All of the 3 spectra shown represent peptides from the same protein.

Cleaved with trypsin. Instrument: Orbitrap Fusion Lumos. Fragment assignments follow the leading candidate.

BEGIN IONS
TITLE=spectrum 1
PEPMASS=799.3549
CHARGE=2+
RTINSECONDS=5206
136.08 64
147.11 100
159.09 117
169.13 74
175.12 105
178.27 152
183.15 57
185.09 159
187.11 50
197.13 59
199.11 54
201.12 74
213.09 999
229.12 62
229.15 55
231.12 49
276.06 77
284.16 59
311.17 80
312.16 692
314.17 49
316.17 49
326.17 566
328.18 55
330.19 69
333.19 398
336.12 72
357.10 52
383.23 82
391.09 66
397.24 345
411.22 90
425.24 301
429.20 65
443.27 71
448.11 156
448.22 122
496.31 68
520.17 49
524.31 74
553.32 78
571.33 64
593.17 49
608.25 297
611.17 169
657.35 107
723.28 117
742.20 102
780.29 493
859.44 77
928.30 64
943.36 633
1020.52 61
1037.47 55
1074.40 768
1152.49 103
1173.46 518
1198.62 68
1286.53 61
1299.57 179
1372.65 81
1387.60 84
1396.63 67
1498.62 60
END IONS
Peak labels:
ion	m/z
y1 +K	147.11
y2 +W	333.19
y3 +D	448.22
y4 +C(+57.02)	608.25
y5 +D	723.28
y6 +G	780.29
y7 +Y	943.36
y8 +M	1074.40
y9 +V	1173.46
y10 +I	1286.53
y12 +PD	1498.62
b2 +VP	197.13
b3 +D	312.16
b4 +I	425.24
b5 +V	524.31
y2-NH3	316.17
a2	169.13
a3	284.16
a4	397.24
a5	496.31
int(PD-CO)	185.09
int(DI-CO)	201.12
int(PD)	213.09
int(DI)	229.12
int(VM)	231.12
int(DC(+57.02))	276.06
int(PDI)	326.17
int(DIV)	328.18
int(YGD)	336.12
int(DC(+57.02)D)	391.09
int(GDC(+57.02)D)	448.11
imm Y	136.08
imm W	159.09
Proposed sequence: VPDIVMYGDC(+57.02)DWK 98%

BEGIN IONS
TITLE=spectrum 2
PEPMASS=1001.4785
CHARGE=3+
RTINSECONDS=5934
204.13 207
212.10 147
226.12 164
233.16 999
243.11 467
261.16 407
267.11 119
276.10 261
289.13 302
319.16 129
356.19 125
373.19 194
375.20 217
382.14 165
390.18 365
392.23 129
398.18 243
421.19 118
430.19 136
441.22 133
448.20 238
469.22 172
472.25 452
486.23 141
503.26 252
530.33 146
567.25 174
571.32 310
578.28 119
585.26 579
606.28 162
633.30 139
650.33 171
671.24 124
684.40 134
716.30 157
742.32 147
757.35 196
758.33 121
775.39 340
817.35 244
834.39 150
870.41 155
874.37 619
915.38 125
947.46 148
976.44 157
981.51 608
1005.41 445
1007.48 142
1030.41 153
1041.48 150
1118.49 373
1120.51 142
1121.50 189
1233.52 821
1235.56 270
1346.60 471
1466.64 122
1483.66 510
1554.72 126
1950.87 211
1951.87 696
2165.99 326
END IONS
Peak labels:
ion	m/z
y2 +GK	204.13
y3 +D	319.16
y4 +E	448.20
y5 +H	585.26
y6 +M	716.30
y7 +T	817.35
y8 +G	874.37
y9 +M	1005.41
y10 +L	1118.49
y11 +D	1233.52
y12 +I	1346.60
y13 +H	1483.66
y14 +A	1554.72
y17 +PNW	1951.87
y17^2+	976.44
y19^2+ +C(+57.02)K	1120.51
b2 +FL	261.16
b3 +N	375.20
b4 +Q	503.26
b5 +F	650.33
y4-H2O	430.19
y5-H2O	567.25
y13-NH3	1466.64
b4-NH3	486.23
b5-NH3	633.30
a2	233.16
int(PN)	212.10
int(NQ)	243.11
int(HE)	267.11
int(C(+57.02)K)	289.13
int(LNQ)	356.19
int(HED)	382.14
int(NQF)	390.18
int(PNW)	398.18
int(FIC(+57.02))	421.19
int(PNWA)	469.22
Proposed sequence: FLNQFIC(+57.02)KPNWAHIDLMGTMHEDGK 99%

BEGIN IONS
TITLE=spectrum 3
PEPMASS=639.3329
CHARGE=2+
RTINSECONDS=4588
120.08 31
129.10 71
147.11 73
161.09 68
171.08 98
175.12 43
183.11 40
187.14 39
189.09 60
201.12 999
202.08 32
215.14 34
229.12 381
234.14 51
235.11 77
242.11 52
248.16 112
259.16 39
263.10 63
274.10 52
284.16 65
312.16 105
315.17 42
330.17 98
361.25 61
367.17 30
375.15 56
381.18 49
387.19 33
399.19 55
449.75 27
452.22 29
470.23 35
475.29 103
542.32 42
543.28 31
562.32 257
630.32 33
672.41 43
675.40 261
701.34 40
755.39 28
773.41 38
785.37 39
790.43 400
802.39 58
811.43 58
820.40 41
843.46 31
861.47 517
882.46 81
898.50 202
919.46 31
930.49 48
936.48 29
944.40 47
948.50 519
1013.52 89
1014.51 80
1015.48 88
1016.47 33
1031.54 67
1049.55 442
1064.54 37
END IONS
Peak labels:
ion	m/z
y1 +K	147.11
y2 +T	248.16
y3 +L	361.25
y4 +N	475.29
y5 +S	562.32
y6 +L	675.40
y7 +D	790.43
y8 +A	861.47
y9 +S	948.50
y10 +T	1049.55
b2 +DL	229.12
b3 +T	330.17
y1-H2O	129.10
y7-NH3	773.41
y8-H2O	843.46
y9-H2O	930.49
y10-H2O	1031.54
b3-H2O	312.16
b4-H2O	399.19
b5-H2O	470.23
b8-H2O	785.37
a2	201.12
int(TS-CO)	161.09
int(TS-H2O)	171.08
int(LT-CO)	187.14
int(TS)	189.09
int(SN)	202.08
int(LT)	215.14
int(SAD)	274.10
int(LSN)	315.17
int(TSAD)	375.15
int(SADL)	387.19
Proposed sequence: DLTSADLSNLTK 99%

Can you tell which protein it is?
Cytosol aminopeptidase domain-containing protein (g.36720, A0A1B6EUW7, Cuerna arida).

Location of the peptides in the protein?
VPDIVMYGDCDWK (6-18), DLTSADLSNLTK (275-286), FLNQFICKPNWAHIDLMGTMHEDGK (298-322).

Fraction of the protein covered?
A total of 50 of 362 residues (14%).